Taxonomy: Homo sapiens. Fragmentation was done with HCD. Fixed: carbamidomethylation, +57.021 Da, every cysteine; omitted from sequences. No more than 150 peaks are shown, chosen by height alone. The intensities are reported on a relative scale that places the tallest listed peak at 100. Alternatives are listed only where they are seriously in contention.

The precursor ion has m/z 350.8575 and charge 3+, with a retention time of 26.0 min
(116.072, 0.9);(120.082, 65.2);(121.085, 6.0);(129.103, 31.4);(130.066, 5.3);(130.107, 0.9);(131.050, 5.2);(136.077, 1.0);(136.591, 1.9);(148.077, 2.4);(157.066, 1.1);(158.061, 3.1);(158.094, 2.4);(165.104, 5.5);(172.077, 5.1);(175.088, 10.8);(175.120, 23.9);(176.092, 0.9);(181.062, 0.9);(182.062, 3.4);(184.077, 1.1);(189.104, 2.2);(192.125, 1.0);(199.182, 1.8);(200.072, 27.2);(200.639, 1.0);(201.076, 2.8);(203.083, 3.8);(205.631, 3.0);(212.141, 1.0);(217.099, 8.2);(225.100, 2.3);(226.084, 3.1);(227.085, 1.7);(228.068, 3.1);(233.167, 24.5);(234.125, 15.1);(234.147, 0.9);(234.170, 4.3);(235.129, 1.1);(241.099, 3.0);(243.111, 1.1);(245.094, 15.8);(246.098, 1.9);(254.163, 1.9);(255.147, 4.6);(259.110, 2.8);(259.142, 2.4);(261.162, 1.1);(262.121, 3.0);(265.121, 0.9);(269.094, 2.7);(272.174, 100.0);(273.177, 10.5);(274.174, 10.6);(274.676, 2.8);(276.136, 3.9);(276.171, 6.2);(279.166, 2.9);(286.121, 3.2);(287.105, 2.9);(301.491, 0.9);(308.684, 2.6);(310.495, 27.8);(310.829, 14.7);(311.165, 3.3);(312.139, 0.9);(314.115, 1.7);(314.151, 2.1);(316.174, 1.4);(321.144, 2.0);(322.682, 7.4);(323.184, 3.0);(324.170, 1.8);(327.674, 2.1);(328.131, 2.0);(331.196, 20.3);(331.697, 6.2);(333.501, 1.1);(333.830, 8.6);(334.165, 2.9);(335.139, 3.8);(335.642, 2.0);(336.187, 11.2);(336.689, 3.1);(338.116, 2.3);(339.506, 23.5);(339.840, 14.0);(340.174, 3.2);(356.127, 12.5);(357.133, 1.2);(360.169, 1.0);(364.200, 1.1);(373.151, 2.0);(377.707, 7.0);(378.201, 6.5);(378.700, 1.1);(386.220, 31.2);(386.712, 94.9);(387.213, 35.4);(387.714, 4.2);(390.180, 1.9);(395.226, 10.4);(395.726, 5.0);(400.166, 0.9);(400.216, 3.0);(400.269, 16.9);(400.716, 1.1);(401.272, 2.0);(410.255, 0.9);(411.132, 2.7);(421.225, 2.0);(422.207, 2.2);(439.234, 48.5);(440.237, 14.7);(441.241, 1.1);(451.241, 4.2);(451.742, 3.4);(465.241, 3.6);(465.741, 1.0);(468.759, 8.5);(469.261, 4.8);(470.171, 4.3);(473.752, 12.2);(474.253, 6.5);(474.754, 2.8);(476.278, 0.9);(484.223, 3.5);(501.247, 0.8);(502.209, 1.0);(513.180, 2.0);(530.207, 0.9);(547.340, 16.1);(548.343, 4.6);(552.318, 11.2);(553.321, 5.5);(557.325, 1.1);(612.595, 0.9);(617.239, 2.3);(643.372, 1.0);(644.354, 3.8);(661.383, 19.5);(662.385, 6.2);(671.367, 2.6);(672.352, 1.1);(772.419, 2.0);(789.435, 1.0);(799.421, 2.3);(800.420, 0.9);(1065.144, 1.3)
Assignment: NFQNFKPR
Chance of being right: 99%
Modifications: none | Elemental formula: C48H71N15O12 | Bonds covered: 7 of 7 | Protein: Hypoxia-inducible factor 1-alpha inhibitor (HIF1AN, Q9NWT6) | Position in protein: 110-117 | Species: Homo sapiens | Neutral mass: 1049.551 Da
Annotated peaks: y2 (272.17), y6-NH3 2+ (386.71), imm F (120.08), y6-NH3 2+ iso1 (387.21), y1 (175.12), y5 2+ (331.20), y5 (661.38), y3 (400.27), y4 (547.34), b2-NH3 (245.09), a2 (234.13), y4 2+ (274.17), y2 iso1 (273.18), y6 2+ (395.23), y7 2+ (468.76), y5-NH3 2+ (322.68), y5 iso1 (662.39), int. FK (276.17), y5 2+ iso1 (331.70), imm F iso1 (121.09), y6 2+ iso1 (395.73), y7 2+ iso1 (469.26), y4 iso1 (548.34), y2-NH3 (255.15), y6-NH3 2+ iso2 (387.71), int. FQ (276.14), y5-NH3 (644.35), y5-NH3 2+ iso1 (323.18), b2 (262.12), y4 2+ iso1 (274.68), y1-NH3 (158.09), y6-NH3 (772.42), b3-NH3 (373.15), y3 iso1 (401.27), y2-H2O (254.16), b3 (390.18), b2-NH3 iso1 (246.10), y2 2+ (136.59), int. QN (243.11), a2 iso1 (235.13), y3-NH3 2+ (192.13), y6 (789.44), y3 2+ (200.64)